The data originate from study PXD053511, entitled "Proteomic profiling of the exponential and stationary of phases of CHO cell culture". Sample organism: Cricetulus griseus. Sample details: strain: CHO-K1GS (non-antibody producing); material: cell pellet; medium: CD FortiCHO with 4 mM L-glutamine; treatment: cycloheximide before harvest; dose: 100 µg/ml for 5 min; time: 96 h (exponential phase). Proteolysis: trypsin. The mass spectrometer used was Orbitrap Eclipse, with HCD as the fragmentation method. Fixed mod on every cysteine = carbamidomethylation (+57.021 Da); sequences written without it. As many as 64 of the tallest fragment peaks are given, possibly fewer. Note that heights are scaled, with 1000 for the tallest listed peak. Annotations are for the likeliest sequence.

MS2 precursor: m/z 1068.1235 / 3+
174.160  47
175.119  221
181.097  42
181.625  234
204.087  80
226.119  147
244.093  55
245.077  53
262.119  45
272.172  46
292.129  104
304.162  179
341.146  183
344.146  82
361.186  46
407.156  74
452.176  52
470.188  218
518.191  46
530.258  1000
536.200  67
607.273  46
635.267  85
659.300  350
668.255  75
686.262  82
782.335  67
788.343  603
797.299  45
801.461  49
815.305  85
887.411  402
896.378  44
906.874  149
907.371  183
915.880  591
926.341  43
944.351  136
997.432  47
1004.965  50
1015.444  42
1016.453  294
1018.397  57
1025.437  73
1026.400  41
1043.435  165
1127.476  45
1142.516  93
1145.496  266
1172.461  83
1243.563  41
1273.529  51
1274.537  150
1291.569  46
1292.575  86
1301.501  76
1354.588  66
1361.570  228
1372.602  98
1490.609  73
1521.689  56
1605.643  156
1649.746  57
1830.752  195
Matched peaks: y(1) +R at 175.119, y(2) +E at 304.162, y(4) +PE at 530.258, y(5) +E at 659.300, y(6) +E at 788.343, y(7) +V at 887.411, y(8) +E at 1016.453, y(9) +E at 1145.496, y(10) +E at 1274.537, y(11) +S at 1361.570, y(12) +E at 1490.609, y(13) +D at 1605.643, y(15) +PQ at 1830.752, y(15)^2+ at 915.880, b(2) +YQ at 292.129, b(3) +D at 407.156, b(4) +E at 536.200, b(5) +V at 635.267, b(6) +F at 782.335, b(8) +GG at 896.378, b(10) +FV at 1142.516, b(11) +T at 1243.563, b(12) +E at 1372.602, y(9)-H2O at 1127.476, y(15)-H2O^2+ at 906.874, y(15)-NH3^2+ at 907.371, b(4)-H2O at 518.191, b(9)-H2O at 1025.437, b(12)-H2O at 1354.588, a(5) at 607.273, int PQ at 226.119, int QD at 244.093, int DE at 245.077, int FGG at 262.119, int PQD at 341.146, int DEV at 344.146, int VFGG at 361.186, int EPQD at 470.188, int PQDESE at 686.262
Peptide: YQDEVFGGFVTEPQDESEEEVEEPEER (confidence 0.99)
Modified residues: none
Calculated monoisotopic mass: 3201.3422 Da
Explained intensity: 79%
Bonds covered: 21 of 26
Order not fixed by the main ion series: Y1-Q2, F9-V10, P13-Q14, P24-E25